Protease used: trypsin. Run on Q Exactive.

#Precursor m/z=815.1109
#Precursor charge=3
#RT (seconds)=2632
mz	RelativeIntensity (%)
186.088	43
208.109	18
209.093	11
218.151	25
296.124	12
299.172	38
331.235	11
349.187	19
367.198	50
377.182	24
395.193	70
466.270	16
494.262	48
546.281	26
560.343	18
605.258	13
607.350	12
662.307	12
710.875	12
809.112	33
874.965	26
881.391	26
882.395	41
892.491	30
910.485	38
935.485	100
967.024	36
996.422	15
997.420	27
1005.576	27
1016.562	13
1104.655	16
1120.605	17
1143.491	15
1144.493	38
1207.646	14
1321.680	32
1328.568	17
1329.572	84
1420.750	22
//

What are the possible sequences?
QPSVVLAGTGIVNSGKPYDSAALAK, 99%

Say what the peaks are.
y2 at 218.151, y3 at 331.235, y6 at 560.343, y9 at 935.485, y11 at 1120.605, y12 at 1207.646, y13 at 1321.680, y14 at 1420.750, y14^2 at 710.875, y18^2 at 874.965, y20^2 at 967.024, y21^2 at 1016.562, b2-H2O at 208.109, b2-NH3 at 209.093, b3-NH3 at 296.124, b4-NH3 at 395.193, b5-NH3 at 494.262, b6-NH3 at 607.350, b10-H2O at 892.491, b11-H2O at 1005.576, b12-H2O at 1104.655, p-H2O^3 at 809.112, internal-PYDSAA at 605.258

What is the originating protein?
Cytochrome b-c1 complex subunit 2, mitochondrial (MDCFG202_LOCUS496216, A0A9N8RMH3, Gibberella zeae), residues 387 to 411 (not unique: other genes encoding it, 1).

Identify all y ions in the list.
y2, y3, y6, y9, y11, y12, y13, y14, y18, y20 and y21.